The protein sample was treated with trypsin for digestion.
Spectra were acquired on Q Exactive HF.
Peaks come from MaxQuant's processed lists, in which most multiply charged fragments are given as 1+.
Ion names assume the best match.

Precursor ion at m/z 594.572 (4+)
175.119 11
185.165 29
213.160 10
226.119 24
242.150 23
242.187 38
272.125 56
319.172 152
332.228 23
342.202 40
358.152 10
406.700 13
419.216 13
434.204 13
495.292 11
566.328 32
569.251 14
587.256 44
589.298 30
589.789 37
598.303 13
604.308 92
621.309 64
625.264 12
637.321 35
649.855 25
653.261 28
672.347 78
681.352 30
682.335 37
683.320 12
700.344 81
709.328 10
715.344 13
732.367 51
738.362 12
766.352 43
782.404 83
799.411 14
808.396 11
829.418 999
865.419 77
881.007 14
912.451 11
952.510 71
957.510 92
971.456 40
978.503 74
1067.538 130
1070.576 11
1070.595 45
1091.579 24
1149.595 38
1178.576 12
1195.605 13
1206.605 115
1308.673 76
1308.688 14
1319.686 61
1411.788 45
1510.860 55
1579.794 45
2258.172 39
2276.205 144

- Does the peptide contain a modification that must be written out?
  No, none.

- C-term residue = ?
  R, that is, arginine.

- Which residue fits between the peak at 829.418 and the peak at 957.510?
  The interval measures 128.092 and matches lysine (K), residue mass 128.095.

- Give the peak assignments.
  175.119 [y1 +R], 319.172 [y3 +GS], 434.204 [y4 +D], 604.308 [y6 +GI], 732.367 [y7 +Q], 829.418 [y8 +P], 957.510 [y9 +K], 1070.595 [y10 +L], 649.855 [y12++ +LD], 1411.788 [y13 +L], 1510.860 [y14 +V], 881.007 [y16++ +HL], 2276.205 [y22], 865.419 [b9], 715.344 [y7-NH3], 406.700 [y8-NH3++], 2258.172 [y22-H2O], 185.165 [int. LV-CO], 213.160 [int. LV], 226.119 [int. PQ], 242.187 [int. LK], 342.202 [int. LLD]

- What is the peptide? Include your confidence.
  VGGGTENHLVLLDLKPQGIDGSR
Conf.: 0.99